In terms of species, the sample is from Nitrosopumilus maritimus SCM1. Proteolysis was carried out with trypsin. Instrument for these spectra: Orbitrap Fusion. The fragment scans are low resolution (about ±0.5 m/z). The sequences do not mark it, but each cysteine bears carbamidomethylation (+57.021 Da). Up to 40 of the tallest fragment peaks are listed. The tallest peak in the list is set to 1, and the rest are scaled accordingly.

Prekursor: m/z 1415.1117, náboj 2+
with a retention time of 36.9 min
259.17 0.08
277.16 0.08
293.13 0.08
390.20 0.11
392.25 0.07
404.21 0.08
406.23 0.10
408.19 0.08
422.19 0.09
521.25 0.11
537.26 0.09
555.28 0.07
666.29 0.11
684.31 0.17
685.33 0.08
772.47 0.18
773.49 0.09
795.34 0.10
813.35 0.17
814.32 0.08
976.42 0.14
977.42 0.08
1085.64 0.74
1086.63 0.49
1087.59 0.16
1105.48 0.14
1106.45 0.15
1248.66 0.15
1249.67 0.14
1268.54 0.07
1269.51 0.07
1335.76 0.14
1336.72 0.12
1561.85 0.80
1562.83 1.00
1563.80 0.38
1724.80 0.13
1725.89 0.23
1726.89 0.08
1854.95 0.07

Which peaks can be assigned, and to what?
{"772.47": "y6", "1085.64": "y9", "1248.66": "y10", "1335.76": "y11", "1561.85": "y13", "1724.80": "y14", "1269.51": "y20 2+", "293.13": "b2", "408.19": "b3", "555.28": "b4", "684.31": "b5", "813.35": "b6", "976.42": "b7", "1105.48": "b8", "1268.54": "b9", "390.20": "b3-H2O", "537.26": "b4-H2O", "666.29": "b5-H2O", "795.34": "b6-H2O", "685.33": "b5 iso1", "773.49": "y6 iso1", "814.32": "b6 iso1", "977.42": "b7 iso1", "1086.63": "y9 iso1", "1249.67": "y10 iso1", "1336.72": "y11 iso1"}

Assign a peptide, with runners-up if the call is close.
EYDFEEYEYPESYPTDNEQILR (99%)